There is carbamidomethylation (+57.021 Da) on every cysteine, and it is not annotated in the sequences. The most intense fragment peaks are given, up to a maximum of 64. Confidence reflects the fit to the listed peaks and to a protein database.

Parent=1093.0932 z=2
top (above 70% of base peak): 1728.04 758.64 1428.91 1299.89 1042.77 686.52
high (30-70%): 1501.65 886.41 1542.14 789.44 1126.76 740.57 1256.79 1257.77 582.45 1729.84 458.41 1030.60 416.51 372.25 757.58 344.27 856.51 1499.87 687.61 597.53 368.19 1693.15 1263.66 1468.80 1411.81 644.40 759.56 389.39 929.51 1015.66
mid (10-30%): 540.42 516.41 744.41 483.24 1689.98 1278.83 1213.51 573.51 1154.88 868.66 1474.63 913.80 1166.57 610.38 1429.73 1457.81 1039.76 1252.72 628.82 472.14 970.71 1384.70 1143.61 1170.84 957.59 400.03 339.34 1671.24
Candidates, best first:
- LLCEKLEEQLQDLDVVLK: firm
Mods: only the fixed ones
Chemical formula: C96H165N23O32S
Calculated monoisotopic mass: 2184.1712 Da
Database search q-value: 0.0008
Neutral mass: 2184.172 Da
Order not shown by the fragments: L1-E4, Q11-D12, V15-K18
Fragment annotation: 1728.04 b14, 1428.91 y12, 1299.89 y11, 1042.77 y9, 686.52 y6, 1542.14 y13, 740.57 b6-NH3, 1256.79 b10, 1257.77 b10 13C, 458.41 y4, 757.58 b6, 1499.87 b12, 687.61 y6 13C, 644.40 b5, 1015.66 b8, 516.41 b4, 573.51 y5, 868.66 b7-H2O, 1429.73 y12 13C, 1143.61 b9, 1170.84 y10

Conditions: The sample is from Gallus gallus. Protease: trypsin. Note that the instrument was LTQ Orbitrap Velos. Fragments were measured at unit resolution, so match them within 0.5 m/z.